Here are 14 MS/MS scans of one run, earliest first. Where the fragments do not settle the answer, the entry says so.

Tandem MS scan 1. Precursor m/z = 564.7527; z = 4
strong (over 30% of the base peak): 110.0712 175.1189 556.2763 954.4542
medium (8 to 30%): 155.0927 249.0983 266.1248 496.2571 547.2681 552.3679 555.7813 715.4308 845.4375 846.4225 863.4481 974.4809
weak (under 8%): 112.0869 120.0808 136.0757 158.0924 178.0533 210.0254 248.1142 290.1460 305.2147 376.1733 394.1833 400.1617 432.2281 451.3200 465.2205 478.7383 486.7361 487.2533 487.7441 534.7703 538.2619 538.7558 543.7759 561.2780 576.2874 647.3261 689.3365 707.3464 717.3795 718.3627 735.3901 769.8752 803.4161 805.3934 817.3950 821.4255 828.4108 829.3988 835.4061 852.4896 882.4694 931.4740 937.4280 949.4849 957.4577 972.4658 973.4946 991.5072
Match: SC[Carbamidomethyl]DFHAAENNEEHYTK[TMTpro]
Confidence: 0.80
Precursor neutral mass: 2254.982 Da
Fragment matches:
mz,ion
110.0712,H immonium
120.0808,F immonium
136.0757,Y immonium
305.2147,whole tag
400.1617,int. DFH
451.3200,y1
552.3679,y2
715.4308,y3
769.8752,y10^2
805.3934,y11^2
852.4896,y4

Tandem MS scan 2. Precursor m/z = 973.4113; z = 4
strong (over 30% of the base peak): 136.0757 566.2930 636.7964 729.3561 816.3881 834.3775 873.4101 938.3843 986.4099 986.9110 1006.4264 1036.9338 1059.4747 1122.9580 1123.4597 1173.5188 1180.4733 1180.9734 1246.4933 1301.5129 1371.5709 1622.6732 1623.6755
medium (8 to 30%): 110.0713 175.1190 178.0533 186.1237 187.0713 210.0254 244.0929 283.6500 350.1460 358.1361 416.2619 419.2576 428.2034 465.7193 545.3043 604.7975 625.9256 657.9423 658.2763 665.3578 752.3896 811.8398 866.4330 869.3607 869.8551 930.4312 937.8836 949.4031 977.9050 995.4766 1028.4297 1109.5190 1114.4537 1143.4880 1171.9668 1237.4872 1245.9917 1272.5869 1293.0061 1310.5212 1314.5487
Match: [TMTpro]-NM[Oxidation]YSGGENVQMN[Deamidated]GDTPHDGGHGGGGHGDC[Carbamidomethyl]EELQR
Confidence: 0.90
Organism: Mus musculus
Precursor neutral mass: 3889.616 Da
Fragment matches:
mz,ion
110.0713,H immonium
136.0757,Y immonium
175.1190,y1
187.0713,int. GE
244.0929,int. EN
350.1460,int. PHD
358.1361,int. GGEN
416.2619,y3
419.2576,b1
545.3043,y4
566.2930,b2
657.9423,y19^3
658.2763,y19^3 13C
665.3578,b3-CH4SO
729.3561,b3
752.3896,b4-CH4SO
811.8398,y16^2
816.3881,b4
834.3775,y6
866.4330,b6-CH4SO
869.3607,y17^2
869.8551,y17^2 13C
873.4101,b5
930.4312,b6
937.8836,y18^2
938.3843,y18^2 13C
949.4031,y7
977.9050,y19-NH3^2
986.4099,y19^2
986.9110,y19^2 13C
995.4766,b7-CH4SO
1006.4264,y8
1028.4297,y20-NH3^2
1036.9338,y20^2
1059.4747,b7
1109.5190,b8-CH4SO
1114.4537,y22-NH3^2
1122.9580,y22^2
1123.4597,y22^2 13C
1143.4880,y9
1171.9668,y23-NH3^2
1173.5188,b8
1180.4733,y23^2
1180.9734,y23^2 13C
1237.4872,y24-NH3^2
1245.9917,y24^2
1246.4933,y24^2 13C
1272.5869,b9
1301.5129,y25-NH3^2
1314.5487,y12
1371.5709,y13
1622.6732,y16
1623.6755,y16 13C

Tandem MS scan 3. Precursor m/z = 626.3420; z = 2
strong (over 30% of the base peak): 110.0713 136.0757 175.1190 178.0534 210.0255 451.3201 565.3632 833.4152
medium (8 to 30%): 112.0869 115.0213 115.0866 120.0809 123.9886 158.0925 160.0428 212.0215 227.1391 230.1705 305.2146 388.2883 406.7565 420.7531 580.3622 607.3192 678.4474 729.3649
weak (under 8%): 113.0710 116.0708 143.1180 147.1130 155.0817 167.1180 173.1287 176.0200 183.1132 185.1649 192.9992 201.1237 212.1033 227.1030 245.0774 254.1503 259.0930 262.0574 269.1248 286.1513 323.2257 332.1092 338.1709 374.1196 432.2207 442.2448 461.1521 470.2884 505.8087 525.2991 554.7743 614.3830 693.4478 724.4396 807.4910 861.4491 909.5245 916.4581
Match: ISDEEINK[TMTpro]
Confidence: 0.80
Precursor neutral mass: 1250.669 Da
Fragment matches:
mz,ion
173.1287,a2
183.1132,b2-H2O
201.1237,b2
305.2146,whole tag
451.3201,y1
565.3632,y2
678.4474,y3
807.4910,y4

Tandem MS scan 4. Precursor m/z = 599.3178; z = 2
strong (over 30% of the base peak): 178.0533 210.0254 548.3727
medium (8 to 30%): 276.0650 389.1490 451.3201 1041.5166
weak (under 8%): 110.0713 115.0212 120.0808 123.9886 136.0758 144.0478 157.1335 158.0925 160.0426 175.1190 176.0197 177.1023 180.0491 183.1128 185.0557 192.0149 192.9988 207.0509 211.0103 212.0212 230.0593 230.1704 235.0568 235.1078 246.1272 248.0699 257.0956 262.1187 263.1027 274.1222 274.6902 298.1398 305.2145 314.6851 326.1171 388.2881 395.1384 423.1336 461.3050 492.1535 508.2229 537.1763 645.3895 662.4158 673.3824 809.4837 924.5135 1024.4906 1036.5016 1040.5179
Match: LC[Carbamidomethyl]DFNPK[TMTpro]
Confidence: 0.99
Precursor neutral mass: 1196.621 Da
Fragment matches:
mz,ion
120.0808,F immonium
246.1272,a2
274.1222,b2
305.2145,whole tag
389.1490,b3
423.1336,int. C[Carbamidomethyl]DF
451.3201,y1
537.1763,int. C[Carbamidomethyl]DFN
548.3727,y2
645.3895,y3-NH3
662.4158,y3
809.4837,y4
924.5135,y5

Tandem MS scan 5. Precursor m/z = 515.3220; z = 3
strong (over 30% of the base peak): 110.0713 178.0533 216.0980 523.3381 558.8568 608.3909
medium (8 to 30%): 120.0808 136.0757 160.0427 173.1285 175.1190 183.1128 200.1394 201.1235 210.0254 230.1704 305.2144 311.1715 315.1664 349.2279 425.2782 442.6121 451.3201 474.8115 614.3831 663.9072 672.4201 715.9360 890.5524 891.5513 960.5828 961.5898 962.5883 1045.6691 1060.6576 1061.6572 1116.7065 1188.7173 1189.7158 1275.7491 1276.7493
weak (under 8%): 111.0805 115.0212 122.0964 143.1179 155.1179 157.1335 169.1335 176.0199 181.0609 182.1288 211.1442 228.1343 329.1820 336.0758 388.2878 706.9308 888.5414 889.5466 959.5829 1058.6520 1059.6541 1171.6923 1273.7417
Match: LSQVAPVLK[TMTpro]ER
Confidence: 0.99
Organism: Mus musculus
Precursor neutral mass: 1542.944 Da
Fragment matches:
mz,ion
173.1285,a2
175.1190,y1
183.1128,b2-H2O
200.1394,int. QV-CO
201.1235,b2
216.0980,int. SQ
228.1343,int. QV
305.2144,whole tag
311.1715,b3-H2O
315.1664,int. SQV
329.1820,b3
425.2782,y4^2
474.8115,y5^2
523.3381,y6^2
558.8568,y7^2
608.3909,y8^2
663.9072,y9-NH3^2
672.4201,y9^2
706.9308,y10-H2O^2
715.9360,y10^2
1045.6691,y6
1116.7065,y7

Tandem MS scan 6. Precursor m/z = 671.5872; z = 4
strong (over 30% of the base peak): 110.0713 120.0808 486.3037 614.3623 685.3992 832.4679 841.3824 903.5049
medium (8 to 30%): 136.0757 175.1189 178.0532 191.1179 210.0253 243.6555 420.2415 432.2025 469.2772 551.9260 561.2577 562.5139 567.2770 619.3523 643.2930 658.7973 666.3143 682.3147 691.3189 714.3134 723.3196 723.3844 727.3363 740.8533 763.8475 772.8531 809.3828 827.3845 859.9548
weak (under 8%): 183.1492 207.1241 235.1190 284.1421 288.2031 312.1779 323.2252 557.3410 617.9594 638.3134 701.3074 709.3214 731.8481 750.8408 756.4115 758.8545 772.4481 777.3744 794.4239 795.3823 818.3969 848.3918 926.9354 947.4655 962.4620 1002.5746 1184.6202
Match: C[Carbamidomethyl]TYRPVM[Oxidation]EGPHTVHVAFAGAPITR
Confidence: 0.85
Other candidates: C[Carbamidomethyl]TYRPVMEGP[Oxidation]HTVHVAFAGAPITR (confidence 0.05)
The peaks do not settle the modification site.
Organism: Mus musculus
Precursor neutral mass: 2682.320 Da
Fragment matches, taking the likeliest candidate:
mz,ion
110.0713,H immonium
120.0808,F immonium
136.0757,Y immonium
175.1189,y1
207.1241,int. PH-CO
235.1190,int. PH
243.6555,y4^2
469.2772,y4-NH3
486.3037,y4
557.3410,y5
561.2577,b14^3
614.3623,y6
617.9594,b16^3
685.3992,y7
714.3134,b12-H2O^2
723.3196,b12^2
763.8475,b13-H2O^2
772.8531,b13^2
777.3744,b6
832.4679,y8
841.3824,b14^2
903.5049,y9
1002.5746,y10

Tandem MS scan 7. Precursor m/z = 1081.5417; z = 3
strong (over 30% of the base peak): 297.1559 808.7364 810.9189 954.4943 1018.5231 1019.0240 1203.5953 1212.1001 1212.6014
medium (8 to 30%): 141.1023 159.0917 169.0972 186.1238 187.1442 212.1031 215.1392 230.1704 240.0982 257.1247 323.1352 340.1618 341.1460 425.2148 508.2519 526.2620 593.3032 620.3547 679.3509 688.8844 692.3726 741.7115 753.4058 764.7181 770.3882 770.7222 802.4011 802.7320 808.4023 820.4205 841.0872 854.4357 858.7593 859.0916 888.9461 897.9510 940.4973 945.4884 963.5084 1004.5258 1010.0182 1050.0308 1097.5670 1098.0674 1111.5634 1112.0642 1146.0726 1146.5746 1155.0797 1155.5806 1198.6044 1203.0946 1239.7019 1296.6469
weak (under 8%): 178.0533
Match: [TMTpro]-C[Carbamidomethyl]QVK[TMTpro]DHEDSSLQWSNPAQQTLY
Confidence: 0.99
Organism: Mus musculus
Precursor neutral mass: 3241.603 Da
Fragment matches:
mz,ion
159.0917,W immonium
297.1559,int. PAQ
425.2148,int. PAQQ
526.2620,int. PAQQT
593.3032,b2
620.3547,b5^2
688.8844,b6^2
692.3726,b3
753.4058,b7^2
810.9189,b8^2
820.4205,y7
854.4357,b9^2
888.9461,b10-H2O^2
897.9510,b10^2
945.4884,b11-H2O^2
954.4943,b11^2
1010.0182,b12-NH3^2
1018.5231,b12^2
1019.0240,b12^2 13C
1111.5634,b13^2
1112.0642,b13^2 13C
1146.0726,b14-H2O^2
1146.5746,b14-NH3^2
1155.0797,b14^2
1155.5806,b14^2 13C
1203.0946,b15-H2O^2
1203.5953,b15-NH3^2
1212.1001,b15^2
1212.6014,b15^2 13C
1239.7019,b5

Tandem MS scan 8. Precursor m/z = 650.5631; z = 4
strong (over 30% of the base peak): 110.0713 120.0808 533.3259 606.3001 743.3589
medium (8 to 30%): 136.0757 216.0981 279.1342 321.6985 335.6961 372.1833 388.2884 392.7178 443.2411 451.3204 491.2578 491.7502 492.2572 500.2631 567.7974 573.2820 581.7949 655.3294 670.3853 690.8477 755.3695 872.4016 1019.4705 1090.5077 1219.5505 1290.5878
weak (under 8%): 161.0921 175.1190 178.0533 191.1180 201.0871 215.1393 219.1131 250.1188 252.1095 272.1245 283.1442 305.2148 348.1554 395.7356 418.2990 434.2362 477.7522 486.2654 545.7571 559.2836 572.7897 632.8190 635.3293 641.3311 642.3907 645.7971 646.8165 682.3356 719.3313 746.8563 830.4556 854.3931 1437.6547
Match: [TMTpro]-LDHNTNYFAEAFEHNGRPY
Confidence: 0.99
Organism: Mus musculus
Precursor neutral mass: 2598.223 Da
Fragment matches:
mz,ion
110.0713,H immonium
120.0808,F immonium
136.0757,Y immonium
191.1180,int. FA-CO
201.0871,int. AE
216.0981,int. NT
219.1131,int. FA
252.1095,int. HN
272.1245,int. AEA
279.1342,y2
305.2148,whole tag
335.6961,b3^2
348.1554,int. FAE
372.1833,y6^2
392.7178,b4^2
418.2990,b1
434.2362,b5-H2O^2
443.2411,b5^2
491.2578,b6-H2O^2
491.7502,b6-NH3^2
492.2572,y4
500.2631,b6^2
533.3259,b2
545.7571,y9^2
572.7897,b7-H2O^2
573.2820,b7-NH3^2
581.7949,b7^2
606.3001,y5
642.3907,a3
645.7971,y11^2
646.8165,b8-NH3^2
655.3294,b8^2
670.3853,b3
682.3356,b9-NH3^2
690.8477,b9^2
719.3313,y12^2
743.3589,y6
746.8563,b10-NH3^2
755.3695,b10^2
854.3931,y7-H2O
872.4016,y7
1019.4705,y8
1090.5077,y9
1219.5505,y10
1290.5878,y11
1437.6547,y12

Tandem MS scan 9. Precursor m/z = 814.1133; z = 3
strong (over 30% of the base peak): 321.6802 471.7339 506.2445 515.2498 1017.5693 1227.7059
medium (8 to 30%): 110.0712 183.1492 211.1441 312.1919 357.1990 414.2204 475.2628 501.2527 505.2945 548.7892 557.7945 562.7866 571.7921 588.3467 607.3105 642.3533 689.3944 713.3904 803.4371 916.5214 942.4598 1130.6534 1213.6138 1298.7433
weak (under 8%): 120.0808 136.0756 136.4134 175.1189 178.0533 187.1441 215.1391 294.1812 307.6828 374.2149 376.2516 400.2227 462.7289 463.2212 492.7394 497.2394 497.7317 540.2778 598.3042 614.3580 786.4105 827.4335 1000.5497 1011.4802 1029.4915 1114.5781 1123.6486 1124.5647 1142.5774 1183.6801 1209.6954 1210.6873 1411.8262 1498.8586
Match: [TMTpro]-AEHANDSLAPITLNTITAAGR
Confidence: 0.99
Organism: Mus musculus
Precursor neutral mass: 2439.318 Da
Fragment matches:
mz,ion
110.0712,H immonium
175.1189,y1
183.1492,int. PI-CO
187.1441,int. IT-CO
211.1441,int. PI
215.1391,int. IT
294.1812,int. PIT-H2O
312.1919,int. PIT
321.6802,b3^2
357.1990,b4^2
374.2149,y4
376.2516,b1
414.2204,b5^2
462.7289,b6-H2O^2
463.2212,b6-NH3^2
471.7339,b6^2
475.2628,y5
505.2945,b2
506.2445,b7-H2O^2
515.2498,b7^2
562.7866,b8-H2O^2
571.7921,b8^2
588.3467,y6
598.3042,b9-H2O^2
607.3105,b9^2
614.3580,y12^2
642.3533,b3
689.3944,y7
713.3904,b4
786.4105,y8-NH3
803.4371,y8
827.4335,b5
916.5214,y9
942.4598,b6
1000.5497,y10-NH3
1011.4802,b7-H2O
1017.5693,y10
1029.4915,b7
1114.5781,a8
1124.5647,b8-H2O
1130.6534,y11
1142.5774,b8
1209.6954,y12-H2O
1210.6873,y12-NH3
1213.6138,b9
1227.7059,y12
1298.7433,y13
1411.8262,y14
1498.8586,y15

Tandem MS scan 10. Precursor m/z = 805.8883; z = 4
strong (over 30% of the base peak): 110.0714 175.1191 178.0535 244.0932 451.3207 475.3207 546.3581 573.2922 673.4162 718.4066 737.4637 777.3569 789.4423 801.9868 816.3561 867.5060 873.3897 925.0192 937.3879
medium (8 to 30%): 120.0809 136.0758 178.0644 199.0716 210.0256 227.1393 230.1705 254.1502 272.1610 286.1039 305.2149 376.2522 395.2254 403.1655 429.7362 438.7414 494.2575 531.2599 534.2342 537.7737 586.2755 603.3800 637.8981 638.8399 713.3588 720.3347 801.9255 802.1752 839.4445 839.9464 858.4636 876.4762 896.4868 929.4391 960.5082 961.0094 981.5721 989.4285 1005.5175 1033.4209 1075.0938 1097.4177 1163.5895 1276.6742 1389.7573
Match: [TMTpro]-IGAGDLEDC[Carbamidomethyl]DDIEDSLLQGVDSLFYR isolated at M+1
Confidence: 0.55
Other candidates: [TMTpro]-IGAGDLEDC[Carbamidomethyl]DDIEDSLLQ[Deamidated]GVDSLFYR (confidence 0.05)
A deamidated peptide is hard to tell from a heavier isotope of the unmodified one.
Precursor neutral mass: 3219.524 Da (M+1 peak)
Fragment matches, taking the likeliest candidate:
mz,ion
120.0809,F immonium
136.0758,Y immonium
175.1191,y1
305.2149,whole tag
475.3207,b2
546.3581,b3
603.3800,b4
718.4066,b5

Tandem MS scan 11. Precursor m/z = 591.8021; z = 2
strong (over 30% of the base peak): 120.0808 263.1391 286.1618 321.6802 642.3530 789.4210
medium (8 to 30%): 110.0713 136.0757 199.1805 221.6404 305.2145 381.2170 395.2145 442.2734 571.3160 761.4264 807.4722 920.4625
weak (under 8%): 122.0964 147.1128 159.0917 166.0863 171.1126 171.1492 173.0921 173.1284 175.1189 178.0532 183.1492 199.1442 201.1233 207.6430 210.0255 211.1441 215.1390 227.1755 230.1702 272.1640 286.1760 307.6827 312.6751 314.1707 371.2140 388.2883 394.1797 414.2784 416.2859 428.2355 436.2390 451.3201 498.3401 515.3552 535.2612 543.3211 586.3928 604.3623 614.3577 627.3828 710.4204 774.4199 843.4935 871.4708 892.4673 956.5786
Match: [TMTpro]-HEAFMPF
Confidence: 0.98
Organism: Mus musculus
Precursor neutral mass: 1181.590 Da
Fragment matches:
mz,ion
110.0713,H immonium
120.0808,F immonium
166.0863,y1
263.1391,y2
305.2145,whole tag
394.1797,y3
395.2145,b4^2
414.2784,a1
442.2734,b1
543.3211,a2
571.3160,b2
614.3577,a3
642.3530,b3
761.4264,a4
789.4210,b4
892.4673,a5
920.4625,b5

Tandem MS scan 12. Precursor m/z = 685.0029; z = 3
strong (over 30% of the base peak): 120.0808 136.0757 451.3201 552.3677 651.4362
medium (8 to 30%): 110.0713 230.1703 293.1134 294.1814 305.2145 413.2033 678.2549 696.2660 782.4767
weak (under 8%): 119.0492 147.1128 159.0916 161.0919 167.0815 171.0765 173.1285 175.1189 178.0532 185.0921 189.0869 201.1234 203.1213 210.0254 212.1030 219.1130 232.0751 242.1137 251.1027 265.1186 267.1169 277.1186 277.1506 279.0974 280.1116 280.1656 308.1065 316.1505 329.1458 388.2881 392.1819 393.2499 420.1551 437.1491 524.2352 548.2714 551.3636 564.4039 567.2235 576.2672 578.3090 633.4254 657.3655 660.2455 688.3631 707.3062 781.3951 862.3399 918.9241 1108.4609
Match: TSAC[Carbamidomethyl]FEPSLDYMVTK[TMTpro]
Confidence: 0.99
Organism: Mus musculus
Precursor neutral mass: 2051.987 Da
Fragment matches:
mz,ion
120.0808,F immonium
136.0757,Y immonium
161.0919,a2
167.0815,int. PS-H2O
171.0765,b2-H2O
173.1285,int. SL-CO
185.0921,int. PS
189.0869,b2
201.1234,int. SL
232.0751,int. AC[Carbamidomethyl]
242.1137,b3-H2O
251.1027,int. DY-CO
277.1186,int. FE
279.0974,int. DY
280.1116,int. C[Carbamidomethyl]F-CO
305.2145,whole tag
308.1065,int. C[Carbamidomethyl]F
316.1505,int. SLD
392.1819,int. LDY
413.2033,int. PSLD
420.1551,b4
437.1491,int. C[Carbamidomethyl]FE
451.3201,y1
552.3677,y2
567.2235,b5
576.2672,int. PSLDY
633.4254,y3-H2O
651.4362,y3
678.2549,b6-H2O
696.2660,b6
707.3062,int. PSLDYM
782.4767,y4
862.3399,b8-H2O
1108.4609,b10

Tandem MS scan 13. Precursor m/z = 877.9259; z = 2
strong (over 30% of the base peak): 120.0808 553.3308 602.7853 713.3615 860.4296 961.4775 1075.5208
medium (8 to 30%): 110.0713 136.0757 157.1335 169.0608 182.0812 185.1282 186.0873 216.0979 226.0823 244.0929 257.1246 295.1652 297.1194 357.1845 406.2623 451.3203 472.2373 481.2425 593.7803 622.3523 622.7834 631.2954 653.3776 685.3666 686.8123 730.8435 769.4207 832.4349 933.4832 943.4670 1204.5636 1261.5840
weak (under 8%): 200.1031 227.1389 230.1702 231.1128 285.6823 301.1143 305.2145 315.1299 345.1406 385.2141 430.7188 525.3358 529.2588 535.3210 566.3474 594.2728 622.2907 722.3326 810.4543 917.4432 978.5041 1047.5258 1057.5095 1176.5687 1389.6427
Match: [TMTpro]-TFC[Carbamidomethyl]FTNEGQALY
Confidence: 0.99
Organism: Mus musculus
Precursor neutral mass: 1753.837 Da
Fragment matches:
mz,ion
120.0808,F immonium
136.0757,Y immonium
157.1335,int. AL-CO
182.0812,y1
185.1282,int. AL
186.0873,int. GQ
200.1031,int. QA
216.0979,int. TN
226.0823,int. NE-H2O
244.0929,int. NE
257.1246,int. GQA
295.1652,y2
297.1194,int. EGQ-H2O
301.1143,int. NEG
305.2145,whole tag
315.1299,int. EGQ
345.1406,int. TNE
406.2623,b1
525.3358,a2
535.3210,b2-H2O
553.3308,b2
685.3666,a3
713.3615,b3
832.4349,a4
860.4296,b4
933.4832,a5
943.4670,b5-H2O
961.4775,b5
1047.5258,a6
1057.5095,b6-H2O
1075.5208,b6
1176.5687,a7
1204.5636,b7
1261.5840,b8
1389.6427,b9

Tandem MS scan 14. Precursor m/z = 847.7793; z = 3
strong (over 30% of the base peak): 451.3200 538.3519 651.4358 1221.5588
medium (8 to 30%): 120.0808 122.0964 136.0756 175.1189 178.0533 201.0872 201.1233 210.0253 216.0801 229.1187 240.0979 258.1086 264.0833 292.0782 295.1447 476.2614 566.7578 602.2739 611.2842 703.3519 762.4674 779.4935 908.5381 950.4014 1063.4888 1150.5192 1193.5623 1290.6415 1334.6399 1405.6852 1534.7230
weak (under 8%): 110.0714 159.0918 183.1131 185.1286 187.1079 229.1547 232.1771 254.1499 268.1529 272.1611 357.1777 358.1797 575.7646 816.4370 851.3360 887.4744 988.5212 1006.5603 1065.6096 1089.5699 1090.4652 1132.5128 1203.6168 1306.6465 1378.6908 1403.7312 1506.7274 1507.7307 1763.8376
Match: AMDFDRDVLSALAEVEQLSK[TMTpro]
Confidence: 0.99
Organism: Mus musculus
Precursor neutral mass: 2540.316 Da
Fragment matches:
mz,ion
120.0808,F immonium
183.1131,int. LS-H2O
185.1286,int. AL
201.0872,int. AE
201.1233,int. LS
229.1187,int. EV
240.0979,int. EQ-H2O
254.1499,int. LSA-H2O
258.1086,int. EQ
272.1611,int. LSA
357.1777,int. VEQ
451.3200,y1
538.3519,y2
566.7578,b10-H2O^2
575.7646,b10^2
602.2739,b11-H2O^2
611.2842,b11^2
651.4358,y3
762.4674,y4-NH3
779.4935,y4
851.3360,b7
908.5381,y5
950.4014,b8
1063.4888,b9
1132.5128,b10-H2O
1150.5192,b10
1193.5623,a11
1221.5588,b11
1306.6465,a12
1334.6399,b12
1405.6852,b13
1506.7274,a14
1507.7307,a14 13C
1534.7230,b14

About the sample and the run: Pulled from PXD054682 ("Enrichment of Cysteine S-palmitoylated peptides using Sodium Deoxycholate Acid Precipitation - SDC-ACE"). Organisms in this study: Acyrthosiphon pisum and Mus musculus. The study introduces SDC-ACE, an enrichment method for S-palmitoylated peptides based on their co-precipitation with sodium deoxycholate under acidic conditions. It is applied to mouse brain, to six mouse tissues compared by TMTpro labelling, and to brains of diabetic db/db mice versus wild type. Recorded for this sample: material: tissue membrane protein fraction (pooled TMT mix of six tissues); tmt channels: kidney, heart, brain, liver, brown adipose tissue, white adipose tissue (2 replicates each), tissue mixture; extract: SDC-ACE enriched de-palmitoylated peptides; method: TMTpro labelling, high pH RP fractionation, Orbitrap Exploris 480, HCD; fraction: high pH fraction 04. Digestion was done with trypsin. Fragmentation method: HCD.